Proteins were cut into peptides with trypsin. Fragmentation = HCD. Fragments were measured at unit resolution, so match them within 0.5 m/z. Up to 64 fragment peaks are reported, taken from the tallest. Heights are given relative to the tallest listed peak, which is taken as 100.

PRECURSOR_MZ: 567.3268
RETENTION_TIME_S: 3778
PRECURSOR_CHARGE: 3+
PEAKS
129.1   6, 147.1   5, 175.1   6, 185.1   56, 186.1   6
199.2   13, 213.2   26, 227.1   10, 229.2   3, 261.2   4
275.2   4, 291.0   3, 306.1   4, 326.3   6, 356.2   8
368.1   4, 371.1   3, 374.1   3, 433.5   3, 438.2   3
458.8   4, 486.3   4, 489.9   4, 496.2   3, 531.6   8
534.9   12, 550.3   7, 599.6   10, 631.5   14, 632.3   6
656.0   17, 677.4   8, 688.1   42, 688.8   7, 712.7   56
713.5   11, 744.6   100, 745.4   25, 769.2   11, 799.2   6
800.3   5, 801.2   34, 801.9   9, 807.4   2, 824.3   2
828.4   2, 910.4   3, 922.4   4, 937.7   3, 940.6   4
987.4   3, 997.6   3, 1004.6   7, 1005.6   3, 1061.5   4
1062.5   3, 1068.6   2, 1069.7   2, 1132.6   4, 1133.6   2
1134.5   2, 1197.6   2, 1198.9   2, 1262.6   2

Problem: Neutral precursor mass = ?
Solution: Computed: 1698.959 Da. Method: (m/z − 1.00728) × 3.

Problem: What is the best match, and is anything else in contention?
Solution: VLLLEAGPKDLLM(+15.99)GSK
Certainty: confident, 99%
Other contenders: none found

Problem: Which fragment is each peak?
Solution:
m/z 129.1: y1-H2O
m/z 147.1: y1
m/z 185.1: a2
m/z 213.2: b2
m/z 326.3: b3
m/z 438.2: y4
m/z 531.6: y10^2
m/z 550.3: b5-H2O
m/z 631.5: y12^2
m/z 688.1: y13^2
m/z 744.6: y14^2
m/z 801.2: y15^2
m/z 1004.6: y9
m/z 1005.6: y9 iso1
m/z 1061.5: y10
m/z 1062.5: y10 iso1
m/z 1132.6: y11
m/z 1133.6: y11 iso1
m/z 1262.6: b12

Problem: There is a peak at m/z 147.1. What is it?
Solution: Ion: y1. m/z: 147.1. Corresponds to the last residue (K), charge 1+.